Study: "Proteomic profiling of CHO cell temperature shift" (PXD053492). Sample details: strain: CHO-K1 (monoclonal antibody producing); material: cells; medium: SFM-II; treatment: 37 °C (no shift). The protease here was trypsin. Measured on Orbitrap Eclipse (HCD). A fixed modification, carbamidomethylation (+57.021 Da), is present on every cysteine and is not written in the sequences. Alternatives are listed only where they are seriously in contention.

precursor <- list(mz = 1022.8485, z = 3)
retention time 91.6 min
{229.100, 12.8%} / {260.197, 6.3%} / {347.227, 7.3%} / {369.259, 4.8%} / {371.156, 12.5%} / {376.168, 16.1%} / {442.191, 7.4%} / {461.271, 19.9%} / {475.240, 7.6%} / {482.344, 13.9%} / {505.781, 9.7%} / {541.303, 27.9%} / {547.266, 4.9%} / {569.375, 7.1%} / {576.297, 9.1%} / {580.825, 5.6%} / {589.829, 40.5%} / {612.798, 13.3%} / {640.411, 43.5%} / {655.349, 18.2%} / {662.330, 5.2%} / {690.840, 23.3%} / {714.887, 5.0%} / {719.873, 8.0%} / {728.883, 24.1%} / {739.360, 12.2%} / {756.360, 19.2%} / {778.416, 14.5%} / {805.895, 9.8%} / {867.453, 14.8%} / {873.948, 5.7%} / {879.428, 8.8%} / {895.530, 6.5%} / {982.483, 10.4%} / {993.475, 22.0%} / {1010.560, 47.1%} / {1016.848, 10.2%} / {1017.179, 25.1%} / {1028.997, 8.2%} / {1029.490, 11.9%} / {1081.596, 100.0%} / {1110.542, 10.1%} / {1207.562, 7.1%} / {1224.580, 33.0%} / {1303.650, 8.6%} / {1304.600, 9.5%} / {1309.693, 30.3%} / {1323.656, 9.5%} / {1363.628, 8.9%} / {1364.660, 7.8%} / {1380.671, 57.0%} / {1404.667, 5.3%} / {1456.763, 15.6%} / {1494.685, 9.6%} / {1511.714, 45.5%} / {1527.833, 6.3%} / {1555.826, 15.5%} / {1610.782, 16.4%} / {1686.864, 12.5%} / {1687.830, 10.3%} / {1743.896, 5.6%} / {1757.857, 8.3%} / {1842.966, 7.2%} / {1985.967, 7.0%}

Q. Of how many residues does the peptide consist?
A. 28 residues in total.

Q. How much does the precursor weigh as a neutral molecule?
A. The neutral mass is 3065.524 Da, from (m/z − 1.00728) × 3.

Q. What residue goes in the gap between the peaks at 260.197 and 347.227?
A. Taking the difference yields 87.030, in agreement with serine (S), residue mass 87.032.

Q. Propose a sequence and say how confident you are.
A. RVIISAPSADAPMFVMGVNQDKYDNSLK (99%)

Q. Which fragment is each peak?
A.
  1081.596 b_11
  1380.671 y_12
  1010.560 b_10
  1511.714 y_13
  640.411 b_6
  589.829 b_12++
  1224.580 y_10
  1309.693 b_13
  541.303 b_11++
  1017.179 prec-NH3+++
  728.883 b_14++
  690.840 y_12++
  993.475 y_17++
  461.271 y_4
  756.360 y_13++
  655.349 b_13++
  1610.782 y_14
  376.168 PMF internal
  1456.763 b_14
  1555.826 b_15
  867.453 y_7
  778.416 b_15++
  482.344 b_4
  612.798 y_10++
  229.100 PM internal
  1686.864 b_16
  371.156 PSAD internal
  739.360 y_6
  1029.490 y_18++ isotope
  982.483 y_8
  1016.848 prec-H2O+++
  1110.542 y_9
  805.895 y_14++
  505.781 b_10++
  1494.685 y_13-NH3
  1323.656 y_11
  576.297 y_5
  879.428 y_15++
  1303.650 b_24++
  1757.857 y_15
  1028.997 y_18++
  719.873 b_14-H2O++
  475.240 PMFV internal
  442.191 PSADA internal
  347.227 y_3
  1842.966 b_18
  1207.562 y_10-NH3
  569.375 b_5
  895.530 b_9
  1527.833 a_15
  260.197 y_2
  1743.896 b_17
  580.825 b_12-H2O++
  662.330 y_11++
  547.266 y_9-NH3++
  369.259 b_3

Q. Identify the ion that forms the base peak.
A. What appears at m/z 1081.596 is b_11, namely the first 11 residues (RVIISAPSADA), charge 1+.

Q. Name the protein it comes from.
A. Glyceraldehyde-3-phosphate dehydrogenase (GAPDH, P17244), residues 116 to 143 (shared; other genes: 7).

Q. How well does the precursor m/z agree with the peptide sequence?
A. We calculate m/z 1022.8511, so the error is -2.5 ppm.